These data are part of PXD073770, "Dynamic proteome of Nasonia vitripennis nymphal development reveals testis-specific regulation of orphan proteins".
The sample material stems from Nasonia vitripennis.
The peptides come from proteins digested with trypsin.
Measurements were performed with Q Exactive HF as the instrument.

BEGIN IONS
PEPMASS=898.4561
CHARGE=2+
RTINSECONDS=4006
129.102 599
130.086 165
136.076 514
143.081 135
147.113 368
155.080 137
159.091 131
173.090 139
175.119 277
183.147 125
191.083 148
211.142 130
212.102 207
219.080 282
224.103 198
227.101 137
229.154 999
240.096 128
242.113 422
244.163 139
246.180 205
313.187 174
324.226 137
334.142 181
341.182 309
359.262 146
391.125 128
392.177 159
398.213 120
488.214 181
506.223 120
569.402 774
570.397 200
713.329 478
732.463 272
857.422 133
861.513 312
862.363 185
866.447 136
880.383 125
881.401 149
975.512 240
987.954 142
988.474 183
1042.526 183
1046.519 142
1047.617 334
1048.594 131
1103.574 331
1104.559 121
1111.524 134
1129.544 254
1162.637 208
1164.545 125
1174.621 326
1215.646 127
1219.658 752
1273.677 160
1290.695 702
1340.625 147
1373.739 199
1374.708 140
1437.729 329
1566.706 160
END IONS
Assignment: ATSVM[Oxidation]AGDSVEYPLLVK
Posterior probability: 90%
Modified residues: oxidation on M5 | Error: -5.4 ppm | Backbone bonds with an ion: 12 of 16 | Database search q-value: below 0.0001 | Order not shown by the fragments: A1-T2, S3-V4, S9-V10, P13-L14
Peak annotations: 129.10 [y_1-H2O], 130.09 [y_1-NH3], 136.08 [immonium Y], 147.11 [y_1], 155.08 [b_2-H2O], 173.09 [b_2], 183.15 [internal PL-CO], 191.08 [internal M[Oxidation]A-CO], 211.14 [internal PL], 219.08 [internal M[Oxidation]A], 229.15 [y_2-NH3], 242.11 [b_3-H2O], 246.18 [y_2], 324.23 [internal PLL], 334.14 [internal SVM[Oxidation]], 341.18 [b_4-H2O], 359.26 [y_3], 488.21 [b_5-H2O], 506.22 [b_5], 569.40 [y_5], 732.46 [y_6], 861.51 [y_7], 1047.62 [y_9], 1162.64 [y_10], 1219.66 [y_11], 1273.68 [y_12-NH3], 1290.70 [y_12], 1373.74 [y_13-CH4SO], 1437.73 [y_13]